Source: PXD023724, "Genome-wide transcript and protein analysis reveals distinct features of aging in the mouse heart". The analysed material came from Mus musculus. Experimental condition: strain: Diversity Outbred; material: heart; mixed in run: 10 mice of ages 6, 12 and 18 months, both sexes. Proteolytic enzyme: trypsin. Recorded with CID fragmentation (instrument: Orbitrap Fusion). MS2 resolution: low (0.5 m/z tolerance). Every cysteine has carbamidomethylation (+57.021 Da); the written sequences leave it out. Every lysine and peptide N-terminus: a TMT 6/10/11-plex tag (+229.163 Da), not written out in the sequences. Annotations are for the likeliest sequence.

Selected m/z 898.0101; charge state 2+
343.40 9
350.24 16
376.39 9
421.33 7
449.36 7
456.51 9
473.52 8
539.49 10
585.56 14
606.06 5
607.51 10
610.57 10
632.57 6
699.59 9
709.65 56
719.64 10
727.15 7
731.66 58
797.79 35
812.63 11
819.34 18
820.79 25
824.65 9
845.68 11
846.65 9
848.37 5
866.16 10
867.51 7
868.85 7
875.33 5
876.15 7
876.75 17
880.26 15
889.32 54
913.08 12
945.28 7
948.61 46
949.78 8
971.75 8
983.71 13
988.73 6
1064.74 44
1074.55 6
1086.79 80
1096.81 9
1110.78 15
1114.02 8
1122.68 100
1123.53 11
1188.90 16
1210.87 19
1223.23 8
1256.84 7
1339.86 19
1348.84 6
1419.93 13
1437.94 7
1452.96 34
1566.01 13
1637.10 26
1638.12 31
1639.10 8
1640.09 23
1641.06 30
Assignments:
376.39 y1 +K
539.49 y2 +Y
610.57 y3 +A
709.65 y4 +V
846.65 y5 +D[Cation:Na]
983.71 y6 +H
1096.81 y7 +L
1210.87 y8 +N
606.06 y8^2
1339.86 y9 +E
1452.96 y10 +I
727.15 y10^2
343.40 b1 +I
456.51 b2 +I
585.56 b3 +E
699.59 b4 +N
812.63 b5 +L
949.78 b6 +H
1086.79 b7 +D[Cation:Na]
1256.84 b9 +VA
1419.93 b10 +Y
889.32 parent-18^2
Putative peptide: IIENLHDVAYK, carrying a sodium ion in place of a proton (+21.982 Da) at an undetermined site
Chance of being right: 0.90
Precursor neutral mass: 1794.006 Da